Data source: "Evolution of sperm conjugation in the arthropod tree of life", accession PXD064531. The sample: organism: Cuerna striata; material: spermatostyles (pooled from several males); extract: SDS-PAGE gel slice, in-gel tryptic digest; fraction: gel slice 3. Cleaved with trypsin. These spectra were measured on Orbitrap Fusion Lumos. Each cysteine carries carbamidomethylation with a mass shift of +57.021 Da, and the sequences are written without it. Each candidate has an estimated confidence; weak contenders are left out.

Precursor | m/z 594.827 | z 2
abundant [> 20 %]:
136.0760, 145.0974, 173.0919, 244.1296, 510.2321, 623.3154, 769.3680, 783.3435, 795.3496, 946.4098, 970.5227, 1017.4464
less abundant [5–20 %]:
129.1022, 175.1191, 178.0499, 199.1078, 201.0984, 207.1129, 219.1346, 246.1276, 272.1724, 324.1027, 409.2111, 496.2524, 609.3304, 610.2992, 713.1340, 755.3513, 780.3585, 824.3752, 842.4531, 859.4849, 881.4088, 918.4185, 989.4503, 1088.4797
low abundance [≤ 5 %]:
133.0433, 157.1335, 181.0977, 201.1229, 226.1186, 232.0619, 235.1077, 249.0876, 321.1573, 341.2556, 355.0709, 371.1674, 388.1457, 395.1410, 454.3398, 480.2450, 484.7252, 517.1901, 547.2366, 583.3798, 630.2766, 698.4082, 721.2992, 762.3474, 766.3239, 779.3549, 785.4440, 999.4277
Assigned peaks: 219.1346 is y2, 341.2556 is b3, 454.3398 is b4, 583.3798 is b5, 698.4082 is b6, 785.4440 is b7, 970.5227 is b9, 201.1229 is y2-H2O
Ranked matches:
  KIVIEN(+0.98)SGQLS (90%)
PTMs: deamidation on N6
Elemental formula: C51H89N13O19
Theoretical neutral mass: 1187.6398 Da
Residues whose order the peaks leave open: K1-V3, G8-Q9, L10-S11